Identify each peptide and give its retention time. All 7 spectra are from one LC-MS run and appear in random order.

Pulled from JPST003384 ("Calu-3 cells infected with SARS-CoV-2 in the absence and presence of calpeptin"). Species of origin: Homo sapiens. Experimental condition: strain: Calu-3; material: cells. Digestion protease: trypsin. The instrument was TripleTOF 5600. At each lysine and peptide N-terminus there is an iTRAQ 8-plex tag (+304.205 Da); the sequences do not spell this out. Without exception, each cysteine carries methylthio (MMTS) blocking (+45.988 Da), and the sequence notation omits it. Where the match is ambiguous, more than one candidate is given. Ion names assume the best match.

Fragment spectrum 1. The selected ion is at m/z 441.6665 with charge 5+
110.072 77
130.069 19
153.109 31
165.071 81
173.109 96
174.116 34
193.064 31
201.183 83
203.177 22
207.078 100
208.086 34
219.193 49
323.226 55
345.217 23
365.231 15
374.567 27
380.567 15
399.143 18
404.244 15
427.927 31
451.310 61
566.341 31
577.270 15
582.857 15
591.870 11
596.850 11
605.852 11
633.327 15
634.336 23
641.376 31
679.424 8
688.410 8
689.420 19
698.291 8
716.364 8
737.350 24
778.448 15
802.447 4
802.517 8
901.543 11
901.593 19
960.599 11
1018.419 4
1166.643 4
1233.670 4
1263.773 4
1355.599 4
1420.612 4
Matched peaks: 110.072 is immonium H; 451.310 is y1; 427.927 is b9 3+; 566.341 is y2; 641.376 is b9 2+; 345.217 is b3 2+; 689.420 is b3; 901.593 is b5; 380.567 is b7 3+; 404.244 is b8 3+; 596.850 is b8-H2O 2+; 679.424 is y3; 802.517 is b4
Ranked matches:
1. RLDLVHTAALMLDK (99%)
tR = 51.9 min

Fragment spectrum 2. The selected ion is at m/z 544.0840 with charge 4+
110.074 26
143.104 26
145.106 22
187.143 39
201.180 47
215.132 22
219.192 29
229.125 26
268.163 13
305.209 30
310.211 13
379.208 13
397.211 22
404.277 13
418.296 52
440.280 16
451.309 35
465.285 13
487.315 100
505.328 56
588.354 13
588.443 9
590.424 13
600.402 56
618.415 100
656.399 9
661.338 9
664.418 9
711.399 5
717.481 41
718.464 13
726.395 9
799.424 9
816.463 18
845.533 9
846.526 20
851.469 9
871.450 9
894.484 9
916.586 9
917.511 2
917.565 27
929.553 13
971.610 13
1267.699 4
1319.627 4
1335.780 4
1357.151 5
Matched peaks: 487.315 is b2-H2O; 618.415 is b3; 505.328 is b2; 600.402 is b3-H2O; 418.296 is b1; 717.481 is b4; 917.565 is b6; 110.074 is immonium H; 846.526 is b5; 816.463 is y4; 465.285 is y5 2+; 590.424 is a3; 929.553 is y5
Ranked matches:
1. ISIVEALTLLNNHK (99%)
tR = 61.2 min

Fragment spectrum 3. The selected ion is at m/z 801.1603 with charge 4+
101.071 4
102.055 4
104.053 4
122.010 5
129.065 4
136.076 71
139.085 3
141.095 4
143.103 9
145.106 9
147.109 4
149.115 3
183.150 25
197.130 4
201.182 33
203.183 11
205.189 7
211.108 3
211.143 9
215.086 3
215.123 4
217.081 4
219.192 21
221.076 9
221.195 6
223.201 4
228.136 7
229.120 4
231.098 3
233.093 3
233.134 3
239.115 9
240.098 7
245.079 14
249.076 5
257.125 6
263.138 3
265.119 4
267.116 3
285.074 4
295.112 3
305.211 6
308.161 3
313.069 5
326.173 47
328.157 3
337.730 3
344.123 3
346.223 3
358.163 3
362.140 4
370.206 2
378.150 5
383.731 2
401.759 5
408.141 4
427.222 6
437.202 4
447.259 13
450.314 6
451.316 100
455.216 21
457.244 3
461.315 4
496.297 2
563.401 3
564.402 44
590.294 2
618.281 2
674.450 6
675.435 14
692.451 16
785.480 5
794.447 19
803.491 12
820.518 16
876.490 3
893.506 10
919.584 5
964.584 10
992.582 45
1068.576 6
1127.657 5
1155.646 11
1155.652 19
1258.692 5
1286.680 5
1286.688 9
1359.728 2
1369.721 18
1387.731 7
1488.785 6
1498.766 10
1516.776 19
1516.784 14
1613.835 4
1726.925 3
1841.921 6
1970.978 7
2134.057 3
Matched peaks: 451.316 is y1; 136.076 is immonium Y; 326.173 is PID internal; 992.582 is b6; 564.402 is y2; 183.150 is PI-CO internal; 455.216 is EPID internal; 1516.776 is b10; 794.447 is b4; 1369.721 is b9-H2O; 820.518 is y4; 692.451 is y3; 675.435 is y3-NH3; 447.259 is b5 2+; 803.491 is y4-NH3; 1155.646 is b7; 1498.766 is b10-H2O; 893.506 is b5; 964.584 is a6; 1286.688 is b8; 211.143 is PI internal; 1387.731 is b9; 1970.978 is b14; 228.136 is VQ internal; 1488.785 is a10; 1841.921 is b13; 257.125 is QQ internal; 674.450 is y3-H2O; 1068.576 is y6; 305.211 is tag ion; 1258.692 is a8; 919.584 is y5; 313.069 is YC internal; 1127.657 is a7; 408.141 is DEY internal; 362.140 is MTE internal; 229.120 is EV internal; 461.315 is b1; 1613.835 is b11; 102.055 is immonium E; 101.071 is immonium Q; 104.053 is immonium M; 285.074 is YC-CO internal; 215.086 is MT-H2O internal; 2134.057 is b15; 295.112 is YM internal; 231.098 is TE internal; 267.116 is YM-CO internal; 876.490 is b5-NH3; 263.138 is VY internal; 1726.925 is b12; 358.163 is IDE internal; 211.108 is EV-H2O internal; 233.093 is MT internal; 618.281 is PIDEY internal; 370.206 is QQL internal
Ranked matches:
1. RGFEVVYMTEPIDEYCVQQLK (99%)
tR = 59.7 min

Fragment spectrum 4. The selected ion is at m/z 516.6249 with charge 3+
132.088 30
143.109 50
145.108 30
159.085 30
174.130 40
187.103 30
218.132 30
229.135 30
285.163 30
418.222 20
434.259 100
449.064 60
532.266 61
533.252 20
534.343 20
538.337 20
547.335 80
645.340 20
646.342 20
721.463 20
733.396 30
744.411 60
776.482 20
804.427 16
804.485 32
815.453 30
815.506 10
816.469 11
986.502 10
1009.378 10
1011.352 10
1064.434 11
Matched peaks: 434.259 is b1; 547.335 is b2; 532.266 is y4; 744.411 is y6; 815.453 is y7; 418.222 is y3; 645.340 is y5
Ranked matches:
1. ELWAVLNGWR (99%)
tR = 61.5 min

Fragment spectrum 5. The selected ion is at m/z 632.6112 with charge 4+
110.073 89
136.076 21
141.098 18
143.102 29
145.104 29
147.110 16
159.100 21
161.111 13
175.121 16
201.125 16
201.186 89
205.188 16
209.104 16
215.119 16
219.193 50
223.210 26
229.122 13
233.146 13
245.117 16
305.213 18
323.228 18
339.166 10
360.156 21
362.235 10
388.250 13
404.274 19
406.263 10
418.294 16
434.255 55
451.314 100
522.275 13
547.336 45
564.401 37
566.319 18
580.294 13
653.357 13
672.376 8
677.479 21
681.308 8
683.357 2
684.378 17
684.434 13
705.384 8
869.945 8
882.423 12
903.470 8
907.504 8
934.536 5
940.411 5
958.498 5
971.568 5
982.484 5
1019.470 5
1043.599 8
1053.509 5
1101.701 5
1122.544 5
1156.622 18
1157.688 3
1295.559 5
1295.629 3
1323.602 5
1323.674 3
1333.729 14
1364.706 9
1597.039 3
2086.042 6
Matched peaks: 451.314 is y1; 110.073 is immonium H; 434.255 is b1; 547.336 is b2; 564.401 is y2; 360.156 is PFD internal; 677.479 is y3; 305.213 is tag ion; 1156.622 is b7; 522.275 is b6 2+; 406.263 is a1; 1364.706 is b9
Ranked matches:
1. ELHPFDLHAMQNIILK (99%)
tR = 53.2 min

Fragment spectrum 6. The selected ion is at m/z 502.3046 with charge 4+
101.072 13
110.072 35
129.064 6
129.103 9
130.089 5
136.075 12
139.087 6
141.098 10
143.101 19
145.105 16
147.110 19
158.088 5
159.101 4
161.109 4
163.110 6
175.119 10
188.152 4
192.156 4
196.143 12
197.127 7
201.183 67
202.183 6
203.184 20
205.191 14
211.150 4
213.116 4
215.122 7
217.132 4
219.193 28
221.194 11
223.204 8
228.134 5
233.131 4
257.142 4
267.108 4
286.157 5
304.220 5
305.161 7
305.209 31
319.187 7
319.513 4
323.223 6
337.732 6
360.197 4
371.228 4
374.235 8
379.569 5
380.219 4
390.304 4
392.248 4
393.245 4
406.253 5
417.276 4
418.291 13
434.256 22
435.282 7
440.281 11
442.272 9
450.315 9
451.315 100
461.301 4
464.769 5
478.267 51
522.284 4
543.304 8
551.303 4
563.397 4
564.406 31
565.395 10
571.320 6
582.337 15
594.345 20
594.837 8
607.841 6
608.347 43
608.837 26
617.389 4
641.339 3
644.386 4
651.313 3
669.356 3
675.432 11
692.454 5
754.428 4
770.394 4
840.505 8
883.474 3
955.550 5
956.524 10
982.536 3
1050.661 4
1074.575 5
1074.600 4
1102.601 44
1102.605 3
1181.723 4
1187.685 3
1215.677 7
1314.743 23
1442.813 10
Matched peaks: 451.315 is y1; 478.267 is b5 2+; 1102.601 is b6; 608.347 is b7 2+; 110.072 is immonium H; 564.406 is y2; 1314.743 is b8; 434.256 is b1; 101.072 is immonium Q; 675.432 is y3-NH3; 1442.813 is b9; 840.505 is b4; 1215.677 is b7; 571.320 is b2; 406.253 is a1; 692.454 is y3; 286.157 is b2 2+; 1074.600 is a6; 1187.685 is a7
Ranked matches:
1. EHLRDFLVQIK (99%)
tR = 46.2 min

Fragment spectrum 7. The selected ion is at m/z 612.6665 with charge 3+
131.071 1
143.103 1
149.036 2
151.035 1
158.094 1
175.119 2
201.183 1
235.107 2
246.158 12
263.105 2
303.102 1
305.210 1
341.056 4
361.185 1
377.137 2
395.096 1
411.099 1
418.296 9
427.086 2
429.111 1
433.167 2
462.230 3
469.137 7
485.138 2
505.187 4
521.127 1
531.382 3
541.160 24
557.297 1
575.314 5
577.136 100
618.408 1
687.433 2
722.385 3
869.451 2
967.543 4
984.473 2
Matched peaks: 246.158 is y2; 418.296 is b1; 575.314 is y5; 967.543 is b6; 531.382 is b2; 722.385 is y6; 462.230 is y4; 869.451 is y7; 175.119 is y1; 687.433 is b4-H2O; 984.473 is y8; 361.185 is y3; 158.094 is y1-NH3; 557.297 is y5-H2O; 618.408 is b3
Ranked matches:
1. LLSSFDFFLTDAR (99%)
tR = 69.2 min